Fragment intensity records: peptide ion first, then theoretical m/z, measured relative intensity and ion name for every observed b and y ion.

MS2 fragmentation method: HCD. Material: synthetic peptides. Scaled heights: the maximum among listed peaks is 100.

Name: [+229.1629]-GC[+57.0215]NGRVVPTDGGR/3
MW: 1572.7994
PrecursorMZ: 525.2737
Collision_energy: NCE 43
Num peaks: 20
175.119 45 y1
287.192 6 b1
289.162 100 y3
301.648 6 y6++
387.698 34 b5++
404.189 5 y4
437.232 11 b6++
447.222 11 b2
486.766 22 b7++
505.237 8 y5
507.278 3 y10++
561.265 10 b3
564.299 3 y11++
585.816 4 b9++
602.289 56 y6
618.287 12 b4
643.330 38 b10++
700.351 9 b12++
701.358 14 y7
800.426 9 y8

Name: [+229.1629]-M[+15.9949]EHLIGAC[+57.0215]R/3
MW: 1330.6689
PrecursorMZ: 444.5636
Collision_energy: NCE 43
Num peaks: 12
175.119 38 y1
322.157 25 b3++
335.150 7 y2
377.206 14 b1
378.699 2 b4++
406.187 7 y3
413.721 2 y7++
463.208 100 y4
506.248 28 b2
576.292 71 y5
643.307 15 b3
689.376 15 y6

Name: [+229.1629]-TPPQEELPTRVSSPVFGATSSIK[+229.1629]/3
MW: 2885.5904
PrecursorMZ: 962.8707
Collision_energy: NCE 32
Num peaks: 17
331.218 69 b1
376.276 31 y1
489.360 8 y2
576.392 8 y3
663.424 8 y4
764.472 8 y5
782.425 8 b5
892.530 15 y7
911.467 15 b6
932.031 15 y16++
988.573 23 y17++
1024.551 15 b7
1039.599 8 y8
1053.094 15 y18++
1230.171 15 y21++
1235.720 8 y10
1278.697 100 y22++

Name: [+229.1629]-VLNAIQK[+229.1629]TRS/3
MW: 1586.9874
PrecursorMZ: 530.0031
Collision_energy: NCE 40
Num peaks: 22
262.151 6 y2
329.239 53 b1
360.732 4 y4++
363.199 9 y3
424.761 5 y5++
442.323 34 b2
481.303 5 y6++
516.822 10 y7++
556.366 79 b3
573.843 19 y8++
613.405 16 b7++
627.403 100 b4
630.385 63 y9++
663.929 18 b8++
720.457 5 y4
740.487 16 b5
848.515 14 y5
868.545 7 b6
961.599 6 y6
1032.636 6 y7
1146.679 9 y8
1259.763 7 y9

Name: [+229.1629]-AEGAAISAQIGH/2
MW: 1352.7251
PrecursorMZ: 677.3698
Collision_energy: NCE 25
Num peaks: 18
156.077 100 y1
213.098 84 y2
301.207 5 b1
326.182 31 y3
430.250 5 b2
454.241 5 y4
525.278 4 y5
558.308 6 b4
612.310 8 y6
629.346 19 b5
742.430 28 b6
829.462 14 b7
900.499 14 b8
924.490 3 y10
1028.557 41 b9
1053.532 2 y11
1141.641 32 b10
1198.663 38 b11

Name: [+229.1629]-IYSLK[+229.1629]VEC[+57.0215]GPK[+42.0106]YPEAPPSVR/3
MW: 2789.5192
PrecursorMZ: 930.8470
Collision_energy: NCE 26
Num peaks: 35
175.119 19 y1
274.187 2 y2
343.254 29 b1
426.732 6 y8++
458.272 5 y4
506.318 8 b2
508.264 3 y9++
532.349 20 b5++
555.325 44 y5
581.884 25 b6++
593.350 5 b3
626.362 44 y6
641.843 12 y11++
646.405 54 b7++
670.354 3 y12++
706.434 5 b4
726.420 29 b8++
754.931 31 b9++
803.457 4 b10++
852.457 78 y8
888.510 58 b11++
970.042 100 b12++
1015.521 15 y9
1043.054 3 y16++
1083.089 29 b14++
1118.608 31 b15++
1143.112 8 y18++
1162.760 3 b6
1224.643 18 y19++
1282.679 9 y11
1291.803 3 b7
1308.711 5 b19++
1339.700 9 y12
1499.731 6 y13
1508.855 3 b9

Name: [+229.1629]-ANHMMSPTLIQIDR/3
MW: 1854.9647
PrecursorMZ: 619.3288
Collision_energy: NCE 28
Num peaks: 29
175.119 18 y1
276.658 84 b3++
290.146 3 y2
301.207 2 b1
342.178 100 b4++
403.230 6 y3
407.699 41 b5++
415.250 15 b2
451.215 58 b6++
478.282 44 y8++
499.741 5 b7++
521.798 8 y9++
531.289 23 y4
550.265 12 b8++
552.309 89 b3
606.807 11 b9++
644.373 29 y5
663.349 6 b10++
683.350 16 b4
721.368 2 y12++
727.378 3 b11++
757.457 21 y6
814.390 13 b5
858.504 21 y7
901.422 18 b6
955.557 71 y8
1042.589 50 y9
1173.630 35 y10
1304.670 2 y11

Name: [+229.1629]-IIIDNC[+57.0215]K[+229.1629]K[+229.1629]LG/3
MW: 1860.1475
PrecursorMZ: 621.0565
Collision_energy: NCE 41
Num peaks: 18
343.254 100 b1
452.323 6 y4++
456.338 65 b2
532.339 12 y5++
546.381 30 y3
569.422 23 b3
589.360 61 y6++
646.873 18 y7++
658.394 9 b7++
684.449 68 b4
703.416 23 y8++
759.958 40 y9++
798.492 12 b5
903.639 5 y4
958.523 11 b6
1177.713 13 y6
1292.740 10 y7
1405.824 8 y8

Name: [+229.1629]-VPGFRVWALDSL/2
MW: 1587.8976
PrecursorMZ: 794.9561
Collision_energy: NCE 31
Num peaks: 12
132.102 1 y1
219.134 4 y2
329.239 98 b1
334.161 1 y3
443.279 1 b6++
536.319 2 b7++
571.837 4 b8++
628.379 9 b9++
630.840 3 y11++
685.893 100 b10++
729.409 12 b11++
1260.674 38 y11

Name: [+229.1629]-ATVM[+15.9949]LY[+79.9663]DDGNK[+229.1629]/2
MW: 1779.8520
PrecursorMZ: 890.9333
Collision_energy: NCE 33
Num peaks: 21
301.207 39 b1
376.276 26 y1
402.255 38 b2
490.319 8 y2
501.323 56 b3
547.340 100 y3
640.775 2 y8++
648.359 12 b4
662.367 36 y4
761.443 7 b5
777.394 13 y5
1004.473 3 b6
1020.424 12 y6
1119.500 9 b7
1133.508 11 y7
1234.526 15 b8
1280.543 8 y8
1291.548 1 b9
1379.612 3 y9
1405.591 3 b10
1480.659 4 y10

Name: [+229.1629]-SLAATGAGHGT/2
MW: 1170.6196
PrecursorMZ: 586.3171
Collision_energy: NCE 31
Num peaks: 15
120.066 3 y1
314.146 26 y3
317.202 5 b1
371.167 14 y4
430.286 6 b2
498.277 83 b9++
499.226 6 y6
501.323 12 b3
526.788 90 b10++
572.361 17 b4
600.274 5 y7
673.408 14 b5
730.430 15 b6
801.467 34 b7
858.488 100 b8